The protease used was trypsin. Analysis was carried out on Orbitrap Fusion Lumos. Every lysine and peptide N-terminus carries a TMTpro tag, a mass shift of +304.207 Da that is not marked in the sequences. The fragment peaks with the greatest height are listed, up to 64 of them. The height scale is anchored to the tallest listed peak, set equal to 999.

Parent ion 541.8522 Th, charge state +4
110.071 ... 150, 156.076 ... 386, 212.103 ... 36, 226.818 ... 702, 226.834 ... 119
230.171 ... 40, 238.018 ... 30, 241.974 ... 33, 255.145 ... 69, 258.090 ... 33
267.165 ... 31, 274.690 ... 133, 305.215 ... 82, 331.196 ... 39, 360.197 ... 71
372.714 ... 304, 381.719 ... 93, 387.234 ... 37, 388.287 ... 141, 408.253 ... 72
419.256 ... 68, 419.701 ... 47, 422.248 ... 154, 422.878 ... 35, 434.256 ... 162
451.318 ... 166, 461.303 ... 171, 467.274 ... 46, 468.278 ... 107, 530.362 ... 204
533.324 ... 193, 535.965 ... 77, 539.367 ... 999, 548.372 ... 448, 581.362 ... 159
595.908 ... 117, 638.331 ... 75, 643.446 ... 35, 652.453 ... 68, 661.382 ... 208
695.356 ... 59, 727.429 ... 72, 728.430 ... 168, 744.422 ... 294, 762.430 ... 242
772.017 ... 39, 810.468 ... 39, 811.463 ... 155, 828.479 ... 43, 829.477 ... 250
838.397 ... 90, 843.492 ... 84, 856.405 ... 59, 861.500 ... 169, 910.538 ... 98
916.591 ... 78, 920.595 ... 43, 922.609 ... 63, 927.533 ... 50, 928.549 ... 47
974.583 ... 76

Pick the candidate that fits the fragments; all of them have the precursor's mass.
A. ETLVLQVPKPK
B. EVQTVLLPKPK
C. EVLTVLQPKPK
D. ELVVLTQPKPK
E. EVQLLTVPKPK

Pick B, EVQTVLLPKPK. A count of matched b and y ions gives 5 for A, 12 for B, 6 for C, 5 for D and 7 for E.

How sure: confident, 99%
Interpreted peaks: y4²⁺ at 539.367, y2 at 548.372, b4-H2O at 744.422, b4 at 762.430, b3 at 661.382, y2-H2O at 530.362, b2 at 533.324, b5 at 861.500, y1 at 451.318, b1 at 434.256, y2²⁺ at 274.690, y5²⁺ at 595.908, b5-H2O at 843.492, cleaved tag at 305.215, b6 at 974.583, y6²⁺ at 652.453, internal-LPK at 643.446